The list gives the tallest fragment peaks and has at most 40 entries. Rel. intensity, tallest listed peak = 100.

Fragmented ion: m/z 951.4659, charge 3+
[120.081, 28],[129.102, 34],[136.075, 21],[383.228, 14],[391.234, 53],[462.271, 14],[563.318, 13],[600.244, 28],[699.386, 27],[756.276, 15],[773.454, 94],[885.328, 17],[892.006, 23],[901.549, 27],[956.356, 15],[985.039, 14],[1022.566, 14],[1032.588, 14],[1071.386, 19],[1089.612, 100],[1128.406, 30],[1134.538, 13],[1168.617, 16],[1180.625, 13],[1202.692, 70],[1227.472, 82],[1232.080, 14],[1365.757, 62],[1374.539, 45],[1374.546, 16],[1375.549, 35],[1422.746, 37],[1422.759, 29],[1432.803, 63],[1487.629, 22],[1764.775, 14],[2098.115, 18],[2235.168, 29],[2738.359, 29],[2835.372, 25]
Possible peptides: {"DGSEETHEADGVFIYIGMKPLTAPFK": "near certain, 99%"}
Modifications: none | Chemical formula: C129H194N30O41S | Calculated mass: 2851.3738 Da | Precursor mass error: +0.7 ppm | Explained intensity: 61% | Bond coverage: 16 of 25 | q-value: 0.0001 | Protein match: Thioredoxin reductase (trxB, P66010) | Location: 223-248 | Organism: Staphylococcus aureus
Fragment matches: immonium F at 120.081, y1-H2O at 129.102, immonium Y at 136.075, internal-PLTA at 383.228, y3 at 391.234, y4 at 462.271, y5 at 563.318, b7 at 756.276, y7 at 773.454, b8 at 885.328, y8 at 901.549, b9 at 956.356, y9 at 1032.588, b10 at 1071.386, y10 at 1089.612, b11 at 1128.406, y11 at 1202.692, b12 at 1227.472, y12 at 1365.757, b13 at 1374.546, b14 at 1487.629

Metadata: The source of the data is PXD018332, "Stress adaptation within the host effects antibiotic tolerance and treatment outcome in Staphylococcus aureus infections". The sample was prepared from Staphylococcus aureus. Sample details: extract: insoluble protein fraction, trypsin digest. Peptides were produced with trypsin as the protease. MS used: Q Exactive.